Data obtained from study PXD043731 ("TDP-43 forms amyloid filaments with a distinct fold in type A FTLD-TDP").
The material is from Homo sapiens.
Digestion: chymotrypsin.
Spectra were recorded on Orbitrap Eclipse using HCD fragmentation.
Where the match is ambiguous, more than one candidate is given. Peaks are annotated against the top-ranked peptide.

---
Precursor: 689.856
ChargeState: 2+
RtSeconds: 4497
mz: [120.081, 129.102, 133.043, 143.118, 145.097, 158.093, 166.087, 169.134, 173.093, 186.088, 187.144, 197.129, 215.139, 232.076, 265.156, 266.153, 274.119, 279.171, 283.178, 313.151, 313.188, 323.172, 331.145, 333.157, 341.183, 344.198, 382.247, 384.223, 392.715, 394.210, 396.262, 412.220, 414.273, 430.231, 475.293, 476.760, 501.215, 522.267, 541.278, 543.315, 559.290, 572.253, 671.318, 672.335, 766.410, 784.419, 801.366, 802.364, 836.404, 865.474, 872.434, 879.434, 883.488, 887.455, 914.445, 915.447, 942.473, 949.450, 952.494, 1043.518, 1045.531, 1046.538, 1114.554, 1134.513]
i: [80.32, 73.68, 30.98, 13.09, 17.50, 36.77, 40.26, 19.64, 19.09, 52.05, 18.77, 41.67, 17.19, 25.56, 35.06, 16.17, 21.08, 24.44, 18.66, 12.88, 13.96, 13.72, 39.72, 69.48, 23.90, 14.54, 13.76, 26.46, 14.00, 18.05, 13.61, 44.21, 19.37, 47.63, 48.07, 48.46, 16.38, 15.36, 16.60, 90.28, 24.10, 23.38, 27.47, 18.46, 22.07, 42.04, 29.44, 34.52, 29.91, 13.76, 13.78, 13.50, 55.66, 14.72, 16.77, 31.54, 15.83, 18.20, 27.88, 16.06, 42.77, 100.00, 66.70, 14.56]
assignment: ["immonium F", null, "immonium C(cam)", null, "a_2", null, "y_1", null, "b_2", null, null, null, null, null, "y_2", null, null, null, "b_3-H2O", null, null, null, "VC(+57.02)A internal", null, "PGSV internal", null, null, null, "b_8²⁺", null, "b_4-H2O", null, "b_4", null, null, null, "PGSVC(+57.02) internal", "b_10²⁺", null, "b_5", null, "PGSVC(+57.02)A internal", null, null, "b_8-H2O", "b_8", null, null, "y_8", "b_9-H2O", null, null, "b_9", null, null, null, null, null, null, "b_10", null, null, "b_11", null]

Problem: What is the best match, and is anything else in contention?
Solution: TAKLEPGSVC(+57.02)AVF
Est. probability: 0.99

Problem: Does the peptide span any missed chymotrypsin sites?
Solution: 1 skipped, after L4.

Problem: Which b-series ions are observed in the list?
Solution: b2, b4, b5, b8, b9, b10 and b11.